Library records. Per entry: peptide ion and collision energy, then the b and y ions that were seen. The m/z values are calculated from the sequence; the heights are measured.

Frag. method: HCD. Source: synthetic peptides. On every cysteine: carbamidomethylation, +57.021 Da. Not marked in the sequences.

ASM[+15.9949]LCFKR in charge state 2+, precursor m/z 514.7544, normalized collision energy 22
[
159.076|9 "b2+"
175.119|38 "y1+"
303.214|7 "y2+"
306.112|25 "b3+"
362.202|3 "y5++"
419.196|7 "b4+"
435.720|100 "y6++"
450.282|26 "y3+"
479.236|75 "y7++"
579.227|9 "b5+"
610.313|54 "y4+"
723.397|52 "y5+"
726.295|7 "b6+"
854.390|6 "b7+"
870.432|16 "y6+"
]

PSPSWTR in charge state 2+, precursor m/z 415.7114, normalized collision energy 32
[
175.119|9 "y1+"
185.092|28 "b2+"
276.167|3 "y2+"
323.669|31 "y5++"
367.185|2 "y6++"
462.246|15 "y3+"
549.278|37 "y4+"
646.331|100 "y5+"
733.363|43 "y6+"
]

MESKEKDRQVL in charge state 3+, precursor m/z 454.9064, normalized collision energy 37
[
132.102|23 "y1+"
231.170|6 "y2+"
261.090|20 "b2+"
348.122|1 "b3+"
379.730|4 "y6++"
444.251|2 "y7++"
502.745|6 "b8++"
508.298|21 "y8++"
515.330|38 "y4+"
551.814|44 "y9++"
566.774|5 "b9++"
616.336|33 "y10++"
630.357|56 "y5+"
758.452|83 "y6+"
887.495|100 "y7+"
1015.589|9 "y8+"
1102.621|2 "y9+"
]

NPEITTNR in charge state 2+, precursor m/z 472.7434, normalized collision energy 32
[
175.119|8 "y1+"
212.103|25 "b2+"
246.132|2 "y4++"
289.162|9 "y2+"
341.146|20 "b3+"
390.210|34 "y3+"
415.722|56 "y7++"
454.230|2 "b4+"
491.257|100 "y4+"
604.341|87 "y5+"
733.384|48 "y6+"
830.437|7 "y7+"
]

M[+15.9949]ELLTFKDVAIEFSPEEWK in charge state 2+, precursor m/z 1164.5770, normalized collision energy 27
[
277.085|2 "b2+"
333.192|3 "y2+"
390.169|5 "b3+"
462.235|1 "y3+"
503.253|1 "b4+"
688.330|6 "y5+"
775.362|3 "y6+"
913.454|1 "y15++"
922.430|3 "y7+"
994.491|2 "b8+"
1026.538|3 "y17++"
1051.473|4 "y8+"
1093.560|2 "b9+"
1164.597|100 "b10+"
1235.594|4 "y10+"
1277.681|2 "b11+"
1334.663|2 "y11+"
1406.724|2 "b12+"
1449.690|5 "y12+"
1577.785|3 "y13+"
1640.824|2 "b14+"
1724.853|3 "y14+"
1825.901|3 "y15+"
]

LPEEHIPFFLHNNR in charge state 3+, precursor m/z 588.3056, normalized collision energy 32
[
175.119|25 "y1+"
211.144|20 "b2+"
270.635|30 "y4++"
289.162|7 "y2+"
327.178|9 "y5++"
360.190|8 "b6++"
400.712|8 "y6++"
403.205|25 "y3+"
469.229|6 "b4+"
474.246|7 "y7++"
522.772|50 "y8++"
540.264|62 "y4+"
579.314|22 "y9++"
606.288|50 "b5+"
653.348|30 "y5+"
712.365|8 "y11++"
719.372|25 "b6+"
776.886|21 "y12++"
800.416|33 "y6+"
825.413|18 "y13++"
947.485|13 "y7+"
963.493|6 "b8+"
1044.537|100 "y8+"
]

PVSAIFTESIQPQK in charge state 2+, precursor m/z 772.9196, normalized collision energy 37
[
147.113|6 "y1+"
197.128|38 "b2+"
275.171|7 "y2+"
284.160|34 "b3+"
355.198|52 "b4+"
372.224|100 "y3+"
468.282|11 "b5+"
500.283|9 "y4+"
613.367|4 "y5+"
615.350|2 "b6+"
700.399|11 "y6+"
716.398|2 "b7+"
829.441|6 "y7+"
930.489|16 "y8+"
932.472|1 "b9+"
1077.557|23 "y9+"
1190.642|7 "y10+"
1261.679|2 "y11+"
1348.711|9 "y12+"
]

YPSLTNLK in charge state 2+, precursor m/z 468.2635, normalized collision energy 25
[
147.113|3 "y1+"
261.123|11 "b2+"
348.155|1 "b3+"
374.240|1 "y3+"
386.732|100 "y7++"
475.287|5 "y4+"
588.372|5 "y5+"
675.404|36 "y6+"
772.456|21 "y7+"
]